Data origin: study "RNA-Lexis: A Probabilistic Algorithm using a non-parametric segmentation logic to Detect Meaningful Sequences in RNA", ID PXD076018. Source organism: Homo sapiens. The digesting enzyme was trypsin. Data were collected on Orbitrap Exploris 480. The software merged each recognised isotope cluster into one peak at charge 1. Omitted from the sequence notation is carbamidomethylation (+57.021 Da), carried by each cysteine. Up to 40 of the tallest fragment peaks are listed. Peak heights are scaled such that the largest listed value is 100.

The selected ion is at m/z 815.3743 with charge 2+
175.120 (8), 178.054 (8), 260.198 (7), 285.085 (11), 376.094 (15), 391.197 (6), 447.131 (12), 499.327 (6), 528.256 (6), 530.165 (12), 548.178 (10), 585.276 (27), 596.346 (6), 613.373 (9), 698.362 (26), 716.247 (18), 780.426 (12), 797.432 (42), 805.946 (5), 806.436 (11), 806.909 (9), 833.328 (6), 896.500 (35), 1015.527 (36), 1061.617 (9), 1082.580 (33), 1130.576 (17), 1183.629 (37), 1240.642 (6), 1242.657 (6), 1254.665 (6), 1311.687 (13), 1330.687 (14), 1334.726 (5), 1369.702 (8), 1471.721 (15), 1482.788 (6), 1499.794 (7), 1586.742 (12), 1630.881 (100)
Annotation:
mz,ion
175.120,y1 +R
391.197,y3 +SE
528.256,y4 +H
585.276,y5 +G
698.362,y6 +L
797.432,y7 +V
896.500,y8 +V
1082.580,y9 +W
1183.629,y10 +T
1254.665,y11 +A
1311.687,y12 +G
1471.721,y13 +C
376.094,b3 +(+43.01)-DCG
447.131,b4 +A
548.178,b5 +T
833.328,b7 +WV
530.165,b5-H2O
716.247,b6-H2O
Ranked matches:
1. (+43.01)-DCGATWVVLGHSER, probability 90%
Calculated mass: 1628.7365 Da | Mass error: -1.5 ppm | Share of listed intensity explained: 51% | Bond coverage: 12 of 13 | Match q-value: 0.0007 | From protein: Triosephosphate isomerase (TPI1, P60174)